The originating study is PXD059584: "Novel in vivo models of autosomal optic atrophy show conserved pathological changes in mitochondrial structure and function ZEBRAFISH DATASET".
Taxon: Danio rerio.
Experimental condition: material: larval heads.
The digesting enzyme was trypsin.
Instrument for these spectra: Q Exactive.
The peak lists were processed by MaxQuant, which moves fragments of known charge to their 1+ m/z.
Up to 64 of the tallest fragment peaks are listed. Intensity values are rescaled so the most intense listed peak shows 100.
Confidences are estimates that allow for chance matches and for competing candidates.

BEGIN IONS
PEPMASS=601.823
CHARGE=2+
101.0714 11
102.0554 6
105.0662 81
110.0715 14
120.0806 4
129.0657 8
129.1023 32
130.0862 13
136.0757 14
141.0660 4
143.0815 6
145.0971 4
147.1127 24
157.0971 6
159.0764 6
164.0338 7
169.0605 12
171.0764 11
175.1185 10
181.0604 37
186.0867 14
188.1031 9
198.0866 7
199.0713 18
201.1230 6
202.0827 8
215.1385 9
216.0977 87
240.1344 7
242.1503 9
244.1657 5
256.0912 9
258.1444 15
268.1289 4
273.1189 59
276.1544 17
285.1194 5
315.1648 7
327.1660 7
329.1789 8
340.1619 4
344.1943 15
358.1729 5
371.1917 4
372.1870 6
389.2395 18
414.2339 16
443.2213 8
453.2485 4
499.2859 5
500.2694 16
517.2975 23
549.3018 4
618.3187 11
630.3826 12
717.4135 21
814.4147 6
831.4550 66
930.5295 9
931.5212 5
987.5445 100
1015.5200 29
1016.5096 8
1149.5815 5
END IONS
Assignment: SQGVNSIQIEK (secure)
PTMs: none
Calculated monoisotopic mass: 1201.6303 Da
Explained intensity: 68%
Bond coverage: 9 of 10
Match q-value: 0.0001
From protein: Collagen alpha-1(VI) chain (col6a1, A0AB32U3A8)
Neutral mass: 1201.631 Da
Order not shown by the fragments: S1-Q2
Peak annotations:
m/z 101.0714: imm(Q)
m/z 102.0554: imm(E)
m/z 129.1023: y1-H2O
m/z 130.0862: y1-NH3
m/z 147.1127: y1
m/z 157.0971: internal GV
m/z 186.0867: internal QG
m/z 188.1031: a2
m/z 198.0866: b2-H2O
m/z 199.0713: b2-NH3
m/z 201.1230: internal SI
m/z 202.0827: internal NS
m/z 216.0977: b2
m/z 242.1503: internal IQ
m/z 256.0912: b3-NH3
m/z 258.1444: y2-H2O
m/z 273.1189: b3
m/z 276.1544: y2
m/z 315.1648: internal NSI
m/z 329.1789: internal SIQ
m/z 344.1943: a4
m/z 358.1729: internal GVNS
m/z 371.1917: internal QIE
m/z 372.1870: b4
m/z 389.2395: y3
m/z 414.2339: internal VNSI
m/z 443.2213: internal NSIQ
m/z 499.2859: y4-H2O
m/z 500.2694: y4-NH3
m/z 517.2975: y4
m/z 549.3018: y10-H2O²⁺
m/z 630.3826: y5
m/z 717.4135: y6
m/z 831.4550: y7
m/z 930.5295: y8
m/z 987.5445: y9